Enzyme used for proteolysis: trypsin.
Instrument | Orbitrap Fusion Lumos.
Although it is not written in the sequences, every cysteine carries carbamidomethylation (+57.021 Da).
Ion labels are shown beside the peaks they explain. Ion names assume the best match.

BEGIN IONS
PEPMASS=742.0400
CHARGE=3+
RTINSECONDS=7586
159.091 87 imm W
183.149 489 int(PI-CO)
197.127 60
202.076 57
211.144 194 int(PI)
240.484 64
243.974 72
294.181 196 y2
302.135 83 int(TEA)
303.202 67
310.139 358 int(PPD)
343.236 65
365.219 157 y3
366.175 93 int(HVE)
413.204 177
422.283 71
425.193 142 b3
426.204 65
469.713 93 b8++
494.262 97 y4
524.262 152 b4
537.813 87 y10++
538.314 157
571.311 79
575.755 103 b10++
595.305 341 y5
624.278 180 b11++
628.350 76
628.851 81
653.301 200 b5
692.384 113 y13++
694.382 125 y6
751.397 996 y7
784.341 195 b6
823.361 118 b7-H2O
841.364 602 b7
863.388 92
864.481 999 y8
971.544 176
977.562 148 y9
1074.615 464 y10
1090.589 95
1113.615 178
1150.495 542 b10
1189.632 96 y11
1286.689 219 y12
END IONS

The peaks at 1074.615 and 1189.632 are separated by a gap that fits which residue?
The peaks are 115.017 apart, matching aspartate (D) with residue mass 115.027.

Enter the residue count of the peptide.
Residues: 20.

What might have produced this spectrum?
WTHVEMGPPDPILGVTEAFK
Chance of being right: 99%

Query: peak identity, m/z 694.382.
m/z 694.382 is labelled y6, which refers to the last 6 residues (VTEAFK), charge 1+.

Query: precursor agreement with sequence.
Against the calculated m/z of 742.0418, the error is -2.4 ppm.

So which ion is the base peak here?
m/z 864.481 represents y8, namely the last 8 residues (LGVTEAFK), charge 1+.